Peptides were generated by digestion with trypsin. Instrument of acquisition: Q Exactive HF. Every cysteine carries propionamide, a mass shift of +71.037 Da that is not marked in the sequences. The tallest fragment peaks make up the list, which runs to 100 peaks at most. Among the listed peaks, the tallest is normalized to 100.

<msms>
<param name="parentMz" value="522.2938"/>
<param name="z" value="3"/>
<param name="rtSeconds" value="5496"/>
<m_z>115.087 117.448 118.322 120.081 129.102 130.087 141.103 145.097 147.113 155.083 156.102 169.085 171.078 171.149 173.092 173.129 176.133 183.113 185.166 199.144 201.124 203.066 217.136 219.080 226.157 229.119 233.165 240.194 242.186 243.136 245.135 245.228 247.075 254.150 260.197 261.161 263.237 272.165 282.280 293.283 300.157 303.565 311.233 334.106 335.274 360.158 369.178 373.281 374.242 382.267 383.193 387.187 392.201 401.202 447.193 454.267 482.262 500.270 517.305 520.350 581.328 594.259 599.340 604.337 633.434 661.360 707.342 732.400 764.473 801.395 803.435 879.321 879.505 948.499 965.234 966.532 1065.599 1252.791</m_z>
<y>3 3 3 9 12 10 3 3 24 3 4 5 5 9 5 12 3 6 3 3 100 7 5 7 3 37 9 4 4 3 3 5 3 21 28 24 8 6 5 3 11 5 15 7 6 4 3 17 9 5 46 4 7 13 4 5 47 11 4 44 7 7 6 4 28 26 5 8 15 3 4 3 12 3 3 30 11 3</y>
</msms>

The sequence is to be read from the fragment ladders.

Precursor m/z = 522.2938, charge = 3+, neutral mass = 1563.860 Da.

y ladder (C-terminus first), start = water + proton (19.018):
y1 147.113: +128.095 = K
y2 260.197: +113.084 = L/I
y3 373.281: +113.084 = L/I
y4 520.350: +147.069 = F
y5 633.434: +113.084 = L/I
y6 764.473: +131.039 = M
y7 879.505: +115.032 = D
y8 966.532: +87.027 = S
y9 1065.599: +99.067 = V
From the last y ion to the whole peptide (MH+): 499.27 = a stretch that the mass alone does not identify

b-ion ladder, read starting at the N-terminus, from a single proton (1.007):
b2 229.119: +228.112 = maybe D + L/I, or E + V, or M + P; order not shown
b3 300.157: +71.038 = A
b4 401.202: +101.045 = T
b5 500.270: +99.068 = V
b6 599.340: +99.070 = V
b8 801.395: +202.055 = maybe D + S; order not shown

Sequence with mass gaps: {228.112}ATVVSDMLFLLK. Leu and Ile weigh the same, so both are written L.

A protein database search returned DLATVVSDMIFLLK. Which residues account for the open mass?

The gap of 228.112 is DL, calculated 228.111.
Whole peptide: calculated 1563.858 Da, measured 1563.860.

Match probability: 99%
Matched peaks: 120.08 is immonium F; 129.10 is y1-H2O; 130.09 is y1-NH3; 145.10 is int. AT-CO; 147.11 is y1; 155.08 is int. AT-H2O; 171.15 is int. VV-CO; 173.09 is int. AT; 199.14 is int. VV; 201.12 is a2; 203.07 is int. SD; 219.08 is int. DM-CO; 229.12 is b2; 233.17 is int. IF-CO; 242.19 is y2-H2O; 247.08 is int. DM; 260.20 is y2; 261.16 is int. IF; 272.17 is a3; 300.16 is b3; 334.11 is int. SDM; 360.16 is int. DMI; 373.28 is y3; 374.24 is int. IFL; 383.19 is b4-H2O; 392.20 is int. MIF; 401.20 is b4; 447.19 is int. SDMI; 482.26 is b5-H2O; 500.27 is b5; 520.35 is y4; 581.33 is b6-H2O; 599.34 is b6; 633.43 is y5; 764.47 is y6; 801.40 is b8; 879.51 is y7; 966.53 is y8; 1065.60 is y9